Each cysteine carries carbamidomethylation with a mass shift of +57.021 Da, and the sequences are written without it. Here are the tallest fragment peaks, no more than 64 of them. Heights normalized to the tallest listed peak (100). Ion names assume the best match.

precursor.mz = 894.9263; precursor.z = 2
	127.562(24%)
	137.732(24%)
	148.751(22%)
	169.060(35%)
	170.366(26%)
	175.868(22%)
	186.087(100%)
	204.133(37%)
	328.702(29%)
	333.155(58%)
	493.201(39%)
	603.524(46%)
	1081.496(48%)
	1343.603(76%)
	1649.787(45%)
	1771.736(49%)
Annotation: [(186.087, "b2"), (1343.603, "b12"), (333.155, "b3"), (204.133, "y2"), (169.060, "b2-17")]
Likeliest peptide: GQFLDFSTM[+15.9949]QATELGK
ID confidence: probable, 90%
Modifications: oxidation on M9; Elemental formula: C78H121N19O27S; Calculated monoisotopic mass: 1787.8400 Da; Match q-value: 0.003; Species: Homo sapiens

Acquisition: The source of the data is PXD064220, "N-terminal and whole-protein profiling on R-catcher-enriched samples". The sample analysed here came from Homo sapiens. Sample conditions: material: cell line lysate, R-catcher-enriched proteins; treatment: R-catcher pull-down (N-terminal arginylation binder); extract: whole-protein tryptic digest, high-pH RPLC fractionated; fraction: high-pH fraction 11. The sample was digested using trypsin. Instrument: Q Exactive (fragmentation by HCD).